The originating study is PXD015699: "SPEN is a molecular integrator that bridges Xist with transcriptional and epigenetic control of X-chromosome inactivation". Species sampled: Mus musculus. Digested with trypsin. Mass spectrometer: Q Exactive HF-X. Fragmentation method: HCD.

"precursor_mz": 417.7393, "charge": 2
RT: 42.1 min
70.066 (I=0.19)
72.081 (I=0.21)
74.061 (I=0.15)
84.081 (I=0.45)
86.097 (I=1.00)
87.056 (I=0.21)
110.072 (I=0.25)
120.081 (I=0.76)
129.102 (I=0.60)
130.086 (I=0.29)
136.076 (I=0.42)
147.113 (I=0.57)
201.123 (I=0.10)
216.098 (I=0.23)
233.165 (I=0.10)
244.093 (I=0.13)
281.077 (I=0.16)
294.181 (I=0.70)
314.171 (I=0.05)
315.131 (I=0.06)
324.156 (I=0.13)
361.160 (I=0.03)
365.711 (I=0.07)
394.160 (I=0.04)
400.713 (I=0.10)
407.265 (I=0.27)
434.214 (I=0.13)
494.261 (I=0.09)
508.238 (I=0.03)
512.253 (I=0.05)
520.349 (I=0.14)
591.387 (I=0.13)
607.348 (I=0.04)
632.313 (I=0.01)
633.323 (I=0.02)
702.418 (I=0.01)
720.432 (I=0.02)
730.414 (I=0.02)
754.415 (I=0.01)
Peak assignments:
147.113: y1
294.181: y2
407.265: y3
520.349: y4
591.387: y5
720.432: y6
244.093: b2
315.131: b3
129.102: y1-H2O
130.086: y1-NH3
702.418: y6-H2O
87.056: a1
216.098: a2
314.171: internal EAI
84.081: K-NH3 immonium
86.097: L/I immonium
120.081: F immonium
Call: NEAIIFK, secure
Chemical formula: C39H63N9O11
Error: -0.8 ppm
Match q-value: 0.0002